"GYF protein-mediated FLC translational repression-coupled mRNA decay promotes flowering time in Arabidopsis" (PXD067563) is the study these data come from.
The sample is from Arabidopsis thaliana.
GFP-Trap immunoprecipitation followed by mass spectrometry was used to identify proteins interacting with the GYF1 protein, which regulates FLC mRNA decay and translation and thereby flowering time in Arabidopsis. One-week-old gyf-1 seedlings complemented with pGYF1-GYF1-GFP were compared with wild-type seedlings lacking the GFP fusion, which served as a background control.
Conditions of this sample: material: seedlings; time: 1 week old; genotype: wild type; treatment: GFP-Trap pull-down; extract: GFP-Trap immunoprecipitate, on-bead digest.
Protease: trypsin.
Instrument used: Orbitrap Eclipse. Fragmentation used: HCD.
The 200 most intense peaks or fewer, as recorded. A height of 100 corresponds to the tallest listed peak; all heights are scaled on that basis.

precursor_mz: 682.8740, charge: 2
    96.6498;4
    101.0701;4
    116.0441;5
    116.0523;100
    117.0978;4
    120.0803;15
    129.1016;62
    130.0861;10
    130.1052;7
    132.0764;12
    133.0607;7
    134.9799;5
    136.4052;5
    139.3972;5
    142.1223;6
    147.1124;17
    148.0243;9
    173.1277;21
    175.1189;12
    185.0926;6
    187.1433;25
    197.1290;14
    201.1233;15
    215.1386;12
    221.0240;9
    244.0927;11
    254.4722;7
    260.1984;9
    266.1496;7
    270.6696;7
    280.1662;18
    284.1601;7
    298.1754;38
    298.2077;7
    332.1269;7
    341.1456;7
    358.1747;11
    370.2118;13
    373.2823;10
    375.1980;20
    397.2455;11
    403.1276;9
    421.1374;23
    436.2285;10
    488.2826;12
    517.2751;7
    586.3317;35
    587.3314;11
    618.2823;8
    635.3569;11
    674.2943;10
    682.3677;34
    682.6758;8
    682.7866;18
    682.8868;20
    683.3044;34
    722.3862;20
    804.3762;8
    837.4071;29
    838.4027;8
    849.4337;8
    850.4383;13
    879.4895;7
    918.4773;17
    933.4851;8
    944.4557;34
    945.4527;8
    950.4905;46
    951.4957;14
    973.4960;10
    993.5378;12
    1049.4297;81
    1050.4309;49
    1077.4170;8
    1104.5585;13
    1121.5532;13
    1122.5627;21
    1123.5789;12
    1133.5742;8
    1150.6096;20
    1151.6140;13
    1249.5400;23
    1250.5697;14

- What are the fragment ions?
  129.1016 (y1-H2O), 950.4905 (y8), 298.1754 (b3-H2O), 837.4071 (y7), 187.1433 (a2), 375.1980 (y3), 722.3862 (y6), 1150.6096 (y10), 147.1124 (y1), 120.0803 (immonium F), 951.4957 (y8 M+1), 197.1290 (b2-H2O), 1151.6140 (y10 M+1), 488.2826 (y4), 215.1386 (b2), 635.3569 (y5), 358.1747 (y3-NH3), 397.2455 (b4-H2O), 130.0861 (y1-NH3), 1133.5742 (y10-NH3), 130.1052 (y1-H2O M+1)

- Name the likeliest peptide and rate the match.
  ITTVLDSFLNNK
How sure: very high, 99%
Not ruled out: -

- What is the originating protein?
  AT5g01210/F7J8_190 (At5g01210, Q9LFB5), residues 266 to 277; the same sequence is also encoded elsewhere (other genes: 1).

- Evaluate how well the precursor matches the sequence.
  Theoretical m/z = 682.8746, thus error = -0.9 ppm.

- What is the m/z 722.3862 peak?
  What appears at m/z 722.3862 is y6, namely the last 6 residues (SFLNNK), charge 1+.